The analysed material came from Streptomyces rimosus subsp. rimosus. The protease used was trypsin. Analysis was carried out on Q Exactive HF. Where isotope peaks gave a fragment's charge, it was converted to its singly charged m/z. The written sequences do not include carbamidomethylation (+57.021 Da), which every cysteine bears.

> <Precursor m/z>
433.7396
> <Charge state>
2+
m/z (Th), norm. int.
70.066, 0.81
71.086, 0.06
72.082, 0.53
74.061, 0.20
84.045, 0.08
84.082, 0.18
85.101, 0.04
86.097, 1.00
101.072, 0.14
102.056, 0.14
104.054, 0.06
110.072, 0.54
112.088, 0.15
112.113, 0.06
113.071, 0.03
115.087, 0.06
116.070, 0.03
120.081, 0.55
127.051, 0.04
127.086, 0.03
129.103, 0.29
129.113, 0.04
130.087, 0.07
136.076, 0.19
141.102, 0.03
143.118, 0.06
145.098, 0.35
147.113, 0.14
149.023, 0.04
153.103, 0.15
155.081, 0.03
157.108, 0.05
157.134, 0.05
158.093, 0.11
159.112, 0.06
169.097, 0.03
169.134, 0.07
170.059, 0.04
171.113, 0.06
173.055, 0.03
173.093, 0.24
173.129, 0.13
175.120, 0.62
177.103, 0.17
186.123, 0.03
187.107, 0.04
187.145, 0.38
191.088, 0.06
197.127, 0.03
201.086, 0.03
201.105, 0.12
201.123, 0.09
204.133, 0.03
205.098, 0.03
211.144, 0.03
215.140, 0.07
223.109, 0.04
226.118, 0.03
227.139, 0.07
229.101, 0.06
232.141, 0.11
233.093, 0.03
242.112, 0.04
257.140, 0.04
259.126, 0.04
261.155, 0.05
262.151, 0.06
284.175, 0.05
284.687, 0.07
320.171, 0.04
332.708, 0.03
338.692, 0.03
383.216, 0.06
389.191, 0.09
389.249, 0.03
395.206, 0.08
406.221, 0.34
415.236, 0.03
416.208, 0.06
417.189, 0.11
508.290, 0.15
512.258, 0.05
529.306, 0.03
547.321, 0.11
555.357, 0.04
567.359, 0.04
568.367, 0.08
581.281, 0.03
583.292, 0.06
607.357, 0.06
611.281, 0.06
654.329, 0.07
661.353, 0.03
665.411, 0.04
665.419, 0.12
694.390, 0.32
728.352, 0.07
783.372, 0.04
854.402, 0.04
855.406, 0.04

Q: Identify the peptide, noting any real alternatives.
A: TASVSFVR [99%]

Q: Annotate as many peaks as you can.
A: 72.082 -> V immonium | 74.061 -> a1 | 112.088 -> R-NH3 immonium | 120.081 -> F immonium | 129.113 -> R immonium | 145.098 -> a2 | 155.081 -> b2-H2O | 157.108 -> y1-H2O | 158.093 -> y1-NH3 | 173.093 -> b2 | 175.120 -> y1 | 242.112 -> b3-H2O | 338.692 -> y6-H2O^2 | 383.216 -> y7^2 | 508.290 -> y4 | 607.357 -> y5 | 694.390 -> y6

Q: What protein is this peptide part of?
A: Non-homologous end joining protein Ku (ykoV1, A0ABY3YS75), residues 27 to 34.

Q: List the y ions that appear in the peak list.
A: y1, y4, y5, y6 and y7.

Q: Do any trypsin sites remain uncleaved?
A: There are none.

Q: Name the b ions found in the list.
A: b2.